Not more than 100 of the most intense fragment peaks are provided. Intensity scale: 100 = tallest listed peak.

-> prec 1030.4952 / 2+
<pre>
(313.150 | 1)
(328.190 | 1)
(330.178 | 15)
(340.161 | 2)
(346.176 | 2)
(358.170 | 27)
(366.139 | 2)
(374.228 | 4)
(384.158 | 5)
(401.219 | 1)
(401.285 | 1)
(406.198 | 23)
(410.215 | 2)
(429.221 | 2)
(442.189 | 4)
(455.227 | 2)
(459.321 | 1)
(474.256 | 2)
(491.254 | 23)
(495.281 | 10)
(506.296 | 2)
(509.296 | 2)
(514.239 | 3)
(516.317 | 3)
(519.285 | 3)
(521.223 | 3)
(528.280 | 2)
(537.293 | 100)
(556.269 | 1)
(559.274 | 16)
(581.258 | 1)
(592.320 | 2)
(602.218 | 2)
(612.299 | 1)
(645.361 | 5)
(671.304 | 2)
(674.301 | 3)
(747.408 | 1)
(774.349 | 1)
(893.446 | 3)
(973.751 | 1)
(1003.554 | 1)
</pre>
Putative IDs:
1. SGGGVPTDEEQSTGLEREVL	90%
Mods: none | Calculated monoisotopic mass: 2058.9706 Da | Mass error: +2.6 ppm | Intensity explained: 20% | Source protein: Cytochrome c oxidase subunit 5B, mitochondrial (Cadr_000029869, A0A5N4CDV7) | Position in protein: 33-52 | Order not shown by the fragments: S1-V5, T7-D8, E9-Q11, S12-L15, R17-L20
Identified fragments:
y4	516.317
y5	645.361
y9	1003.554
b5	358.170
b6	455.227
b8	671.304
b5-18	340.161
a5	330.178

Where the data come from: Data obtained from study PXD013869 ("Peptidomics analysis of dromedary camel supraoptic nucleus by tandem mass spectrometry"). The sample material stems from Camelus dromedarius. Recorded for this sample: run type: fraction series; material: supraoptic nucleus; setting: winter; extract: aqueous 2,5-dihydroxybenzoic acid extract, C18 HPLC fraction. Keep in mind that nobody digested this sample with a protease before measuring it. The data come from impact HD.